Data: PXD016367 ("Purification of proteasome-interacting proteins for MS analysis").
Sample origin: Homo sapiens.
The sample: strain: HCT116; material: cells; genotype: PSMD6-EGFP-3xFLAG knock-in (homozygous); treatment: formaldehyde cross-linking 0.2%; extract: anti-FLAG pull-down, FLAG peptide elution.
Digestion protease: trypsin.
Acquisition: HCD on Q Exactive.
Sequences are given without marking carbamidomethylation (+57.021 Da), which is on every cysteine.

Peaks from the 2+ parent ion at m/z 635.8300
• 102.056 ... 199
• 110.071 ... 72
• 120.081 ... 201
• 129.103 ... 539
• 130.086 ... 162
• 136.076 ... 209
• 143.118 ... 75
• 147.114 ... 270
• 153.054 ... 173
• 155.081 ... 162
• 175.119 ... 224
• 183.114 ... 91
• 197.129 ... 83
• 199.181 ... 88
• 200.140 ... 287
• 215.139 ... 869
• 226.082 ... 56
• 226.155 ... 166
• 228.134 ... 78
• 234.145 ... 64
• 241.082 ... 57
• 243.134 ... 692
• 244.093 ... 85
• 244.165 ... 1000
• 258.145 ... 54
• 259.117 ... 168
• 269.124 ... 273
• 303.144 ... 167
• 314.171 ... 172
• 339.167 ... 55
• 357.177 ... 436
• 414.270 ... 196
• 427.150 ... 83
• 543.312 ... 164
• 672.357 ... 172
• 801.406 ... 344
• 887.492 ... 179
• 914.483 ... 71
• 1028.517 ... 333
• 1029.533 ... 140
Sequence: LENLEEEGLPK
Assignment confidence: confident
Theoretical neutral mass: 1269.6452 Da; Error: +0.2 ppm; Bonds covered: 8 of 10; Precursor neutral mass: 1269.645 Da; Specificity: one end was not made by the enzyme
Annotation:
• 102.056 ... 199 (immonium E)
• 110.071 ... 72 (unknown)
• 120.081 ... 201 (unknown)
• 129.103 ... 539 (y1-H2O+)
• 130.086 ... 162 (y1-NH3+)
• 136.076 ... 209 (unknown)
• 143.118 ... 75 (unknown)
• 147.114 ... 270 (y1+)
• 153.054 ... 173 (unknown)
• 155.081 ... 162 (unknown)
• 175.119 ... 224 (unknown)
• 183.114 ... 91 (unknown)
• 197.129 ... 83 (unknown)
• 199.181 ... 88 (unknown)
• 200.140 ... 287 (int. NL-CO)
• 215.139 ... 869 (a2+)
• 226.082 ... 56 (int. EN-H2O)
• 226.155 ... 166 (y2-H2O+)
• 228.134 ... 78 (int. NL)
• 234.145 ... 64 (unknown)
• 241.082 ... 57 (unknown)
• 243.134 ... 692 (b2+)
• 244.093 ... 85 (int. EN)
• 244.165 ... 1000 (y2+)
• 258.145 ... 54 (unknown)
• 259.117 ... 168 (unknown)
• 269.124 ... 273 (unknown)
• 303.144 ... 167 (unknown)
• 314.171 ... 172 (unknown)
• 339.167 ... 55 (b3-H2O+)
• 357.177 ... 436 (b3+)
• 414.270 ... 196 (y4+)
• 427.150 ... 83 (unknown)
• 543.312 ... 164 (y5+)
• 672.357 ... 172 (y6+)
• 801.406 ... 344 (y7+)
• 887.492 ... 179 (unknown)
• 914.483 ... 71 (y8+)
• 1028.517 ... 333 (y9+)
• 1029.533 ... 140 (unknown)